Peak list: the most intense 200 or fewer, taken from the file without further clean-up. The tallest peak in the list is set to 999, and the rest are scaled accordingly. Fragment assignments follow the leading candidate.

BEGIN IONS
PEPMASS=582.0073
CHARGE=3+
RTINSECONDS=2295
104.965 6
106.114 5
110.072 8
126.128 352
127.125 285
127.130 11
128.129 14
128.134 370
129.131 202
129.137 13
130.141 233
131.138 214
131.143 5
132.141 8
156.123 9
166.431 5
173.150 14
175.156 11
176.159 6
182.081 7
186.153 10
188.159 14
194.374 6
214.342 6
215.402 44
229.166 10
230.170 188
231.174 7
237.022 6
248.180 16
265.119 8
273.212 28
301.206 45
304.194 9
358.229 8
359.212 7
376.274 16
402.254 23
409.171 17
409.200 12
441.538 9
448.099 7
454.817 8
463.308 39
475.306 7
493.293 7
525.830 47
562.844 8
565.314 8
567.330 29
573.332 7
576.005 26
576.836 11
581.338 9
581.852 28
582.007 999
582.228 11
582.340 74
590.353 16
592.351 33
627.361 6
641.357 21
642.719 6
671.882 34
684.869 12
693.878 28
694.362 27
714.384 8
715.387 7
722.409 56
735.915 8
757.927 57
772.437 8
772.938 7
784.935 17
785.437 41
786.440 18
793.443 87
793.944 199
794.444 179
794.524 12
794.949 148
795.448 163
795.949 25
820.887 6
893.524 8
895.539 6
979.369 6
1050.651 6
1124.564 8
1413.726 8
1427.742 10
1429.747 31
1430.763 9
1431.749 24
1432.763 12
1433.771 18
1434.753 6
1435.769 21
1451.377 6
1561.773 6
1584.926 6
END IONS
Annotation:
  376.274 y1 +K(+229.16)
  463.308 y2 +S
  592.351 y3 +E
  475.306 y4++ +K(+229.16)
  1050.651 y5 +T
  525.830 y5++
  590.353 y6++ +E
  671.882 y7++ +Y
  722.409 y8++ +T
  301.206 b1 +(+229.16)-A
  402.254 b2 +T
  565.314 b3 +Y
  694.362 b4 +E
  576.836 b6++ +TK(+229.16)
  641.357 b7++ +E
  684.869 b8++ +S
  273.212 a1
  576.005 precursor-H2O+++
  582.007 precursor+++
  230.170 cleaved tag
  126.128 tag reporter
  127.125 tag reporter
  127.130 tag reporter
  128.129 tag reporter
  128.134 tag reporter
  129.131 tag reporter
  129.137 tag reporter
  130.141 tag reporter
  131.138 tag reporter
  131.143 tag reporter
  132.141 tag reporter isotope
  231.174 cleaved tag isotope
  582.340 precursor+++ isotope
Possible sequences:
- (+229.16)-ATYETK(+229.16)ESK(+229.16) (99%)
Formula: C69[13C]12H133N14[15N]3O24; Calculated mass: 1743.0023 Da; Bond coverage: 8 of 8; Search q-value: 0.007; Precursor neutral mass: 1743.000 Da; Order not shown by the fragments: none

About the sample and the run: Organism: Homo sapiens. Proteolysis was carried out with trypsin. Instrument: Orbitrap Exploris 480; fragmentation: HCD.